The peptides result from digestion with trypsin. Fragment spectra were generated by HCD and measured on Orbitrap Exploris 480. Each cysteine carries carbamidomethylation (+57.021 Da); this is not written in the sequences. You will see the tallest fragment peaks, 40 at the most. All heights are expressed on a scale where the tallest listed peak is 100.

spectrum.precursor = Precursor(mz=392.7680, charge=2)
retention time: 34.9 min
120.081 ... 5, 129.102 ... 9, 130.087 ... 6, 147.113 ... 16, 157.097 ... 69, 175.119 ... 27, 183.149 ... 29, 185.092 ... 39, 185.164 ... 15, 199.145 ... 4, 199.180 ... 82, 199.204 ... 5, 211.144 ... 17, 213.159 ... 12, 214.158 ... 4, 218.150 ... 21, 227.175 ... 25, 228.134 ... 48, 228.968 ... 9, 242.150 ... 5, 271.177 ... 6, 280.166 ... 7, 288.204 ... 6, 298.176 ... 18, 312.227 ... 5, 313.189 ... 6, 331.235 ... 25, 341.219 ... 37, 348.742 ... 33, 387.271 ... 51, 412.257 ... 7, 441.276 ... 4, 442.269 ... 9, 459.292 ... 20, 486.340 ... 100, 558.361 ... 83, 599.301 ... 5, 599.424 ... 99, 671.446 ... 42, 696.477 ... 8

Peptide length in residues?
The peptide is 7 residues long.

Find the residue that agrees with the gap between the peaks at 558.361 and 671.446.
The gap comes to 113.085. The residue that fits is leucine or isoleucine (L/I), residue mass 113.084.

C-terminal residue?
Lysine [K].

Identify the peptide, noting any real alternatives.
{"LLVQIAK": 0.99}

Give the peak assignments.
129.102 is y1-18, 130.087 is y1-17, 147.113 is y1, 199.180 is a2, 218.150 is y2, 227.175 is b2, 313.189 is internal-QIA, 331.235 is y3, 341.219 is internal-LVQ, 412.257 is internal-VQIA, 442.269 is y4-17, 459.292 is y4, 558.361 is y5, 671.446 is y6

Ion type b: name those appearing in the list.
b2.

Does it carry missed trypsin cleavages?
Count: 0.

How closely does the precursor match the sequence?
The calculated m/z equals 392.7682; accordingly, the error equals -0.5 ppm.

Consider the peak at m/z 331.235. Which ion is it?
The peak at m/z 331.235 is the ion y3, which here means the last 3 residues (IAK), charge 1+.